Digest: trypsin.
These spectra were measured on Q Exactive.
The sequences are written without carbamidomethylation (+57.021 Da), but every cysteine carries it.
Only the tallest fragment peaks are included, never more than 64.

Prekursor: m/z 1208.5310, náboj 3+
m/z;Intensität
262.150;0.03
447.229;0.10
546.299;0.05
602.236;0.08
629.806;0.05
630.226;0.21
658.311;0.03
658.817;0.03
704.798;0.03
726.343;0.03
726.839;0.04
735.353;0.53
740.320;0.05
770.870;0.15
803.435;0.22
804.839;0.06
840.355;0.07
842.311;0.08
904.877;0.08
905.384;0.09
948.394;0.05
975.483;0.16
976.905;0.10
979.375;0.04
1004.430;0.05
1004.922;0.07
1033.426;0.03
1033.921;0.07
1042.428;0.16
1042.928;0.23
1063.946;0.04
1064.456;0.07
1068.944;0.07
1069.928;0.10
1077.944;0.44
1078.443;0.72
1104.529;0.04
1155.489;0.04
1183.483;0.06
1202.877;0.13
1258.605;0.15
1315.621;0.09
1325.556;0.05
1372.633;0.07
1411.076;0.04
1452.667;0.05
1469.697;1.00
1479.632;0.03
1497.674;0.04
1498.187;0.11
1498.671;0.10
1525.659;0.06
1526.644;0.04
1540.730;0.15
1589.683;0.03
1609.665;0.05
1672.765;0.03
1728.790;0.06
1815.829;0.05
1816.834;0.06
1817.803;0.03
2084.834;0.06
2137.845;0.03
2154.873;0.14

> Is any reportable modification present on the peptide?
No modification to report.

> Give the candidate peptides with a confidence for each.
SSSCAHPDHTKEAAEAESGMAPGGPGEGDGSLVNASR
Est. probability: 0.99

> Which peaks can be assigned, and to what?
262.15 y2, 447.23 y4, 546.30 y5, 602.24 a6, 629.81 y13²⁺, 630.23 b6, 658.31 y14²⁺, 658.82 y14²⁺ isotope, 704.80 b13²⁺, 726.34 y16-H2O²⁺, 726.84 y16-NH3²⁺, 735.35 y16²⁺, 740.32 b14²⁺, 770.87 y17²⁺, 803.44 y8, 804.84 b15²⁺, 840.36 b16²⁺, 842.31 b8, 904.88 b17²⁺, 905.38 b17²⁺ isotope, 948.39 b18²⁺, 975.48 y10, 976.91 b19²⁺, 979.38 b9, 1033.43 b20-H2O²⁺, 1033.92 b20-NH3²⁺, 1042.43 b20²⁺, 1042.93 b20²⁺ isotope, 1064.46 y23-NH3²⁺, 1068.94 b21-H2O²⁺, 1077.94 b21²⁺, 1078.44 b21²⁺ isotope, 1104.53 y11, 1183.48 b24²⁺, 1258.61 y13, 1315.62 y14, 1372.63 y15, 1411.08 b29²⁺, 1452.67 y16-NH3, 1469.70 y16, 1479.63 b14, 1497.67 y31²⁺, 1498.19 y31²⁺ isotope, 1540.73 y17, 1728.79 y19, 1815.83 y20, 1816.83 y20 isotope, 2137.85 b21-NH3, 2154.87 b21

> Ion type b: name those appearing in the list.
b6, b8, b9, b13, b14, b15, b16, b17, b18, b19, b20, b21, b24 and b29.

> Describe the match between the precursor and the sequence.
By calculation the m/z is 1208.5289, which means an error of +1.7 ppm.

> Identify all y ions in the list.
y2, y4, y5, y8, y10, y11, y13, y14, y15, y16, y17, y19, y20 and y31.

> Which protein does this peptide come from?
Isoform 2 of ATP-dependent RNA helicase DHX30 (DHX30, Q7L2E3-2, Homo sapiens), residues 36 to 72.